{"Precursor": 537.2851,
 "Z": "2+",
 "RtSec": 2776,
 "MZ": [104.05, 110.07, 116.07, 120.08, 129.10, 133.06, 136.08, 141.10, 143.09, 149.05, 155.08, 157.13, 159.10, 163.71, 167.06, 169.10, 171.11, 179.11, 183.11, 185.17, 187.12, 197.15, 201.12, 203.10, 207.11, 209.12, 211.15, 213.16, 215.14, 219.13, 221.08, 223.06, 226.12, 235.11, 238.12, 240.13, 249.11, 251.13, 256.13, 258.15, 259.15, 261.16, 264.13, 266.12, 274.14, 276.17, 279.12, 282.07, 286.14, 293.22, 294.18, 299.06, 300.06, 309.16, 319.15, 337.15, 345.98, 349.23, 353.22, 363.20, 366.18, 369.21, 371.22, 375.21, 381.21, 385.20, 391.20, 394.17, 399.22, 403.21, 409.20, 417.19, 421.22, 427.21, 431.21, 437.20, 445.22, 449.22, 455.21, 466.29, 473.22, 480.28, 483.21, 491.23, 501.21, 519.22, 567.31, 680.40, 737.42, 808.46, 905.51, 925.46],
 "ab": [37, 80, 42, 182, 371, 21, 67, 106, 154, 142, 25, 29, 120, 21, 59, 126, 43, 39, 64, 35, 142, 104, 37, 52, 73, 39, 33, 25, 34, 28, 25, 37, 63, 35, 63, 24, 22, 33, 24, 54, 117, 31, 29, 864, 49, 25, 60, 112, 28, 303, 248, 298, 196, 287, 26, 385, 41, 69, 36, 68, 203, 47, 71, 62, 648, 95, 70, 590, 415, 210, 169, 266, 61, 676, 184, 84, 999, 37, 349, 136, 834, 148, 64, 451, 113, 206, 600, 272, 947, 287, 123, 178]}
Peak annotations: {"immonium F": 120.08, "y1-H2O+": 129.10, "int. GPA": 226.12, "a3+": 238.12, "int. GLS-H2O": 240.13, "int. SVS-H2O": 256.13, "int. GLS": 258.15, "b3+": 266.12, "int. SVS": 274.14, "y2-H2O+": 276.17, "y2+": 294.18, "a4+": 309.16, "b4+": 337.15, "a5+": 366.18, "y7++": 369.21, "y3+": 381.21, "b5+": 394.17, "y4+": 480.28, "y5+": 567.31, "y6+": 680.40, "y7+": 737.42, "y8+": 808.46, "y9+": 905.51}
Possible peptides:
  [Gln->pyro-Glu]-QGPAGLSVSFK | 99%
PTMs: cyclisation to pyroglutamate on the N-terminus | Formula: C49H76N12O15 | Backbone bonds with an ion: 8 of 10 | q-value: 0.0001 | Neutral mass: 1072.556 Da | Order not shown by the fragments: Q1-G2, F10-K11

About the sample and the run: The proteins underwent trypsin digestion.